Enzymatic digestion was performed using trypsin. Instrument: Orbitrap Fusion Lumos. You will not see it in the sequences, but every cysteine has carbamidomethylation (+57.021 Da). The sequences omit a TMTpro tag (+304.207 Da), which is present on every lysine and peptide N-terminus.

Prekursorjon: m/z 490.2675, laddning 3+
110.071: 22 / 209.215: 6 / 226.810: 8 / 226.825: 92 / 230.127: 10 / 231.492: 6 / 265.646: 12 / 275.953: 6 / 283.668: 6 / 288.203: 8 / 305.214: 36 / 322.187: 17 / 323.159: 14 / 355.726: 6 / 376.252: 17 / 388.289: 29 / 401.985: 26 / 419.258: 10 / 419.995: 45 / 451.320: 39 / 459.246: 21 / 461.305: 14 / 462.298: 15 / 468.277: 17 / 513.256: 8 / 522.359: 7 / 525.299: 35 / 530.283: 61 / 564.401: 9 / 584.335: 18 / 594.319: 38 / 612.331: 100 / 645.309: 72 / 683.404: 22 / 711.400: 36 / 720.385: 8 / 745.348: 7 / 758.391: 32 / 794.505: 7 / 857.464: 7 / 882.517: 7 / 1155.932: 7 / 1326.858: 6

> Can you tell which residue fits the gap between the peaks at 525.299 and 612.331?
With a residue mass of 87.032, serine (S) matches the gap of 87.032.

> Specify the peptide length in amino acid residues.
10 residues in total.

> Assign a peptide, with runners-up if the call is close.
#1 YGSVLDAHFR (99%)

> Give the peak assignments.
b(3) 612.33, y(5) 645.31, y(4) 530.28, b(3)-H2O 594.32, b(4) 711.40, whole tag 305.21, b(2) 525.30, y(6) 758.39, imm(H) 110.07, a(4) 683.40, y(3) 459.25, a(3) 584.34, b(1) 468.28, y(2) 322.19, y(5)++ 323.16, y(4)++ 265.65, y(3)++ 230.13, y(4)-NH3 513.26, y(7) 857.46

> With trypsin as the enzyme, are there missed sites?
It has none.